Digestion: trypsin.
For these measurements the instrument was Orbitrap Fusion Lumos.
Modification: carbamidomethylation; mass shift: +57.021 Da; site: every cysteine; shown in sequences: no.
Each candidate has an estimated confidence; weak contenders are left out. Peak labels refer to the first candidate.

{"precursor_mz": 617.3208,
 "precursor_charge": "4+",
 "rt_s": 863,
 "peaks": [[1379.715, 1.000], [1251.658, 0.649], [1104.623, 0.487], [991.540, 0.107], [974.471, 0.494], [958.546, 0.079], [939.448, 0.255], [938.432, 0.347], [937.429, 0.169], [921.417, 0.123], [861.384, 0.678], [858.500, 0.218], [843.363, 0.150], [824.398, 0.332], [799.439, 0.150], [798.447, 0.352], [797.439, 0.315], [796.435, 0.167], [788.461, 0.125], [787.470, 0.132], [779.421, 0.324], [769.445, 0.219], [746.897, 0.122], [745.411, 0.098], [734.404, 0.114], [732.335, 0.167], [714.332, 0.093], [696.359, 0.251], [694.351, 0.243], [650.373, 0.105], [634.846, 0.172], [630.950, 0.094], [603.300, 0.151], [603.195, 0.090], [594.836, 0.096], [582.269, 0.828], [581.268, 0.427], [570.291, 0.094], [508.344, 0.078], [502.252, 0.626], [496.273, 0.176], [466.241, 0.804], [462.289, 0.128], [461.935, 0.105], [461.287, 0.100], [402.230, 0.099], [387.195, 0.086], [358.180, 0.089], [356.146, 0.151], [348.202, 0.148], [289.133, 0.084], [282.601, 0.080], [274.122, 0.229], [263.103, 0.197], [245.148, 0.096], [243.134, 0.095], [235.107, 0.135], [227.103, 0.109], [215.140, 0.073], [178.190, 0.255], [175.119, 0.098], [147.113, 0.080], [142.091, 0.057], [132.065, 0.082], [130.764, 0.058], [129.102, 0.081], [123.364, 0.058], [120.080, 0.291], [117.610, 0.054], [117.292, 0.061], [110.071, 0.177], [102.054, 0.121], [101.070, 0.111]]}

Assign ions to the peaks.
101.070	immonium Q
102.054	immonium E
110.071	immonium H
129.102	y1-H2O
147.113	y1
274.122	b2
348.202	PLH internal
356.146	PEE internal
496.273	b8 2+
502.252	y4
603.300	y5
714.332	y6-H2O
732.335	y6
746.897	b12 2+
861.384	y7
974.471	y8
991.540	b8
1104.623	b9
1251.658	b10
1379.715	b11

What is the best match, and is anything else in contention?
ICKPLHELIM[+15.9949]QLLEETPEEK (0.99)

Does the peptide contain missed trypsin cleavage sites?
Missed cleavages: none.

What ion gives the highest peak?
Ion: b11. m/z: 1379.715. Corresponds to the first 11 residues (ICKPLHELIMQ), charge 1+.